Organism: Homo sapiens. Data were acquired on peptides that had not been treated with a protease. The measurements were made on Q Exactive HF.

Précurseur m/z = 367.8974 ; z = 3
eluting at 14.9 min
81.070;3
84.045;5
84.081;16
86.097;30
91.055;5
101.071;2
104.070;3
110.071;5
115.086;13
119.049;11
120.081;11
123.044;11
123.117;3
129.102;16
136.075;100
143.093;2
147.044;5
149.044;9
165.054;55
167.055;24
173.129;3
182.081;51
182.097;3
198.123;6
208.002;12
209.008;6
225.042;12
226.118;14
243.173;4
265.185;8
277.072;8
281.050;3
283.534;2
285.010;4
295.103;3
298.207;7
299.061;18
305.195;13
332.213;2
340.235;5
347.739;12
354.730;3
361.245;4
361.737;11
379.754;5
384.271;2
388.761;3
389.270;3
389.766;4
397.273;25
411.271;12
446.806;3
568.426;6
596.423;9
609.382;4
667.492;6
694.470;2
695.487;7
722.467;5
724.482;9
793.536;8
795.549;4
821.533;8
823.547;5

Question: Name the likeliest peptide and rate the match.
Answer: {"PQKVRLVVY": "99%"}

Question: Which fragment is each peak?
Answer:
imm. Y: 136.075
y1: 182.081
imm. L/I: 86.097
imm. K-NH3: 84.081
b2: 226.118
b5^2: 305.195
b7^2: 411.271
b6^2: 361.737
b7: 821.533
a7: 793.536
a2: 198.123
b6: 722.467
imm. Q-NH3: 84.045
b5: 609.382
imm. Q: 101.071
internal KVR: 384.271
a6: 694.470

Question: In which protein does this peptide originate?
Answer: InaD-like protein (PATJ, Q8NI35), residues 1509 to 1517.

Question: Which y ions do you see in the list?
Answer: y1.

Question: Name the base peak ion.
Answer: The peak at m/z 136.075 belongs to imm. Y, i.e. the immonium ion of tyrosine.

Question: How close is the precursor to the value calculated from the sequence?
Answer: The mass error is -0.2 ppm, as the calculated m/z is 367.8975.